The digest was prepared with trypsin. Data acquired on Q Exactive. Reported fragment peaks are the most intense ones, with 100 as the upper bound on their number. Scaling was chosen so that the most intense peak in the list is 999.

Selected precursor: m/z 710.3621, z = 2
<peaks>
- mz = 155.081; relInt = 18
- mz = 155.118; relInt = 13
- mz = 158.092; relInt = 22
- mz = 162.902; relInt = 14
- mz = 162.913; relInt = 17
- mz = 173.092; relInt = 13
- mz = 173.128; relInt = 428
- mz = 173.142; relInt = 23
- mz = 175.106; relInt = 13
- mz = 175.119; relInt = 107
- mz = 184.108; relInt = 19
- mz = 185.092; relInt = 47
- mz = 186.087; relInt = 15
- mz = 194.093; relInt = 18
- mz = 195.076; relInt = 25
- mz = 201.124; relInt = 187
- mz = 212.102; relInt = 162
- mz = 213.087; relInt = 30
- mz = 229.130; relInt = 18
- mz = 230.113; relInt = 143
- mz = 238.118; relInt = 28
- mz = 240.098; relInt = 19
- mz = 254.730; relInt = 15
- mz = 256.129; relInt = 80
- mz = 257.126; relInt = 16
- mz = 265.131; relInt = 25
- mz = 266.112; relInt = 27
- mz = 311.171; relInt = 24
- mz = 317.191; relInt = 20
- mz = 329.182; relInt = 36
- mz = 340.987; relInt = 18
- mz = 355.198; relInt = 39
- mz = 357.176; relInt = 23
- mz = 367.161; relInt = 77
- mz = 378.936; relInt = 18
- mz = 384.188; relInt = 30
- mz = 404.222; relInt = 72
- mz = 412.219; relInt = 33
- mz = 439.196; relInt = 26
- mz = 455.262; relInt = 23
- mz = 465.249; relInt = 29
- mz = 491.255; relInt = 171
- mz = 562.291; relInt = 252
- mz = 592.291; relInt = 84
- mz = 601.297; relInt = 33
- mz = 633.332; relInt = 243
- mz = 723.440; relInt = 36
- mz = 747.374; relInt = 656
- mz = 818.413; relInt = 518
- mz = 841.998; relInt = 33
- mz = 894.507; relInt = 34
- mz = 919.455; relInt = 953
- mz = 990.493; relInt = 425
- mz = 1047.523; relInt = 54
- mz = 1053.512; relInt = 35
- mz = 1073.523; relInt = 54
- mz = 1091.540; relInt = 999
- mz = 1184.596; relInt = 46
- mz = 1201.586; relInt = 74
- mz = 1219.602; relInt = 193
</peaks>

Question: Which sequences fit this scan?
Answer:
  TVQTATANAASSAAR (high)

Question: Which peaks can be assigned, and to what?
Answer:
1091.540: y12
919.455: y10
747.374: y8
818.413: y9
173.128: a2
990.493: y11
562.291: y6
633.332: y7
1219.602: y13
201.124: b2
491.255: y5
212.102: int(QT-H2O)
230.113: int(QT)
175.119: y1
1201.586: y13-H2O
404.222: y4
1073.523: y12-H2O
329.182: b3
412.219: b4-H2O
601.297: y13-H2O^2
311.171: b3-H2O
158.092: y1-NH3
317.191: y3
229.130: y2-NH3
155.081: int(TA-H2O)
257.126: int(ANA)
186.087: int(AN)
173.092: int(TA)

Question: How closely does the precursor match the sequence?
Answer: Calculated m/z: 710.3630; error: -1.2 ppm.

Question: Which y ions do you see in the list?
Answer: y1, y3, y4, y5, y6, y7, y8, y9, y10, y11, y12 and y13.